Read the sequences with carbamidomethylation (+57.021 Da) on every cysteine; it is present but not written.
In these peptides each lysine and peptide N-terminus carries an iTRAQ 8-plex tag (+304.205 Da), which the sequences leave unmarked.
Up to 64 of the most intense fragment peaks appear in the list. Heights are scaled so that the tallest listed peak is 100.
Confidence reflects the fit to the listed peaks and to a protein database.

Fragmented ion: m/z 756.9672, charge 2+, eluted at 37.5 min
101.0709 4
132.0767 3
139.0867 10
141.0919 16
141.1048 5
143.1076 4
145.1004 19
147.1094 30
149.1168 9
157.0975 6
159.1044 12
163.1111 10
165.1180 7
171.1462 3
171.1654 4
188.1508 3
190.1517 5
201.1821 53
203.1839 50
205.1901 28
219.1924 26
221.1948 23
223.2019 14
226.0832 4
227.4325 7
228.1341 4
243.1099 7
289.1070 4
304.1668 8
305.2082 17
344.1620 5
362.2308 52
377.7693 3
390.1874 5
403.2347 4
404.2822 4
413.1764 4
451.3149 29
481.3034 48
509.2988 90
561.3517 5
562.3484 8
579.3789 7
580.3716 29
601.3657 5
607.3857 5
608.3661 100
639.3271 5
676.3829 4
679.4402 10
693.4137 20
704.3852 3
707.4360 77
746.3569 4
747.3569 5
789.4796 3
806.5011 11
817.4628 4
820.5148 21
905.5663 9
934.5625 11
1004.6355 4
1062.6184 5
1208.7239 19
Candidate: GFVVINQK
Estimated confidence: very high, 99%
Calculated mass: 1511.9285 Da; Precursor mass error: -5.7 ppm; Residues the ladder does not order: none
Fragment matches:
451.3149	y1
579.3789	y2
693.4137	y3
806.5011	y4
905.5663	y5
1004.6355	y6
362.2308	b1
509.2988	b2
608.3661	b3
707.4360	b4
820.5148	b5
934.5625	b6
1062.6184	b7
562.3484	y2-NH3
676.3829	y3-NH3
789.4796	y4-NH3
481.3034	a2
580.3716	a3
679.4402	a4
228.1341	int(IN)
101.0709	immonium Q
305.2082	tag ion

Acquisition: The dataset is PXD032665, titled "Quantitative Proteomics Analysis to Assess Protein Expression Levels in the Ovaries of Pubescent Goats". The analysed material came from Capra hircus. Conditions of this sample: strain: Anhui white goat; material: ovary; itraq mix: prepubertal and pubertal ovaries. The enzyme used for digestion was trypsin. The instrument used was Q Exactive HF.